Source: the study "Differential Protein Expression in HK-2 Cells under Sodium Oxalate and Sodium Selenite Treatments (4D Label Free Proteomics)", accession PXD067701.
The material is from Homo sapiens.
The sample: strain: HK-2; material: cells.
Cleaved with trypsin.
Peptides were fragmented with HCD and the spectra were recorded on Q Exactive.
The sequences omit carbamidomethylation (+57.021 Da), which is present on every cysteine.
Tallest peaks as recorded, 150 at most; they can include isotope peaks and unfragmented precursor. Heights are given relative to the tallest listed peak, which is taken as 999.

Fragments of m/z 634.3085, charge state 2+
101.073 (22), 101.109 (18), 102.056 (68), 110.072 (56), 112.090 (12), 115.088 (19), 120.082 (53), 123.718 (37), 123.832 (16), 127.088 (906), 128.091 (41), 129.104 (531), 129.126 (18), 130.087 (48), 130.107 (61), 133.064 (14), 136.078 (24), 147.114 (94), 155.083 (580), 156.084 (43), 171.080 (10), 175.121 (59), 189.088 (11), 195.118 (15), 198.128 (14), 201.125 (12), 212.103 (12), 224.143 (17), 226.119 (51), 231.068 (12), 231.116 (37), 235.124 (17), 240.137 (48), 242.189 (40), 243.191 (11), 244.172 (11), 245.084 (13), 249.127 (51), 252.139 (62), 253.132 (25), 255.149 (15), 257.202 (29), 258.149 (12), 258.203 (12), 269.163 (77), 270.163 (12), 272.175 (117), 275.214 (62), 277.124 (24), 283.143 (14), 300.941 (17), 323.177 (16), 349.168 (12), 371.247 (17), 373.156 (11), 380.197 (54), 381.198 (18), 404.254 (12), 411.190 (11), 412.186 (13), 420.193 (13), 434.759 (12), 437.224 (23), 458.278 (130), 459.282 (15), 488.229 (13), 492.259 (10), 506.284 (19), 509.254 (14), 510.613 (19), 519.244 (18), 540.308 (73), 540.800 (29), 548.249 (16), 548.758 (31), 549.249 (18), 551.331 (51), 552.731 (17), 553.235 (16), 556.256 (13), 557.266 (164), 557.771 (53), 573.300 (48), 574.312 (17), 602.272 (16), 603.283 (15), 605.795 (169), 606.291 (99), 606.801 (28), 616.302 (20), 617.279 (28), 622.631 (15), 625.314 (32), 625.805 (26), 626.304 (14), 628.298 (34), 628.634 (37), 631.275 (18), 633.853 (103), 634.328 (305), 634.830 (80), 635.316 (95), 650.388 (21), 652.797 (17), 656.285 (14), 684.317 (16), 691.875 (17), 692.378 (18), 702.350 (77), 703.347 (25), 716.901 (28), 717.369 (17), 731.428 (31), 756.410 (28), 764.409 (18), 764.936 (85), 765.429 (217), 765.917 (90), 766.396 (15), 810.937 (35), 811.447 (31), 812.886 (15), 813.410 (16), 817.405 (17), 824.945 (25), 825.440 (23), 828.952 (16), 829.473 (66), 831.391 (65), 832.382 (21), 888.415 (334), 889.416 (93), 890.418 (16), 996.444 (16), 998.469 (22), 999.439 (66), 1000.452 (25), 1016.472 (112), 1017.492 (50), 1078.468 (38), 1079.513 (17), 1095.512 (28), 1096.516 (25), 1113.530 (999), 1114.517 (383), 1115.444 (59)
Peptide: GPPQGEEDSVPR 99%
PTMs: none | Molecular formula: C52H82N16O21 | Precursor error: +14.5 ppm | Protein: DNA-dependent protein kinase catalytic subunit (PRKDC, P78527) | Residues: 2109-2120 | Organism: Homo sapiens | Precursor neutral mass: 1266.602 Da | Residues the ladder does not order: none
Ions assigned: y1 175.121, y2 272.175, y3 371.247, y4 458.278, y5 573.300, y6 702.350, y7 831.391, y8 888.415, y9 1016.472, y10 1113.530, y10++ 557.266, y11++ 605.795, b2 155.083, b3 252.139, b4 380.197, b5 437.224, b10 996.444, y2-NH3 255.149, y9-H2O 998.469, y10-H2O 1095.512, y10-NH3++ 548.758, b5-NH3 420.193, b6-H2O 548.249, a2 127.088, a3 224.143, int PQ-CO 198.128, int PQ 226.119, int PQG 283.143, int PPQ 323.177, int PQGE 412.186, imm. Q 101.073, imm. E 102.056, imm. R-NH3 112.090, a2 isotope 128.091, b4 isotope 381.198, y4 isotope 459.282, y10++ isotope 557.771, y11++ isotope 606.291, y6 isotope 703.347, y8 isotope 889.416, y8 2nd isotope 890.418, y10-H2O isotope 1096.516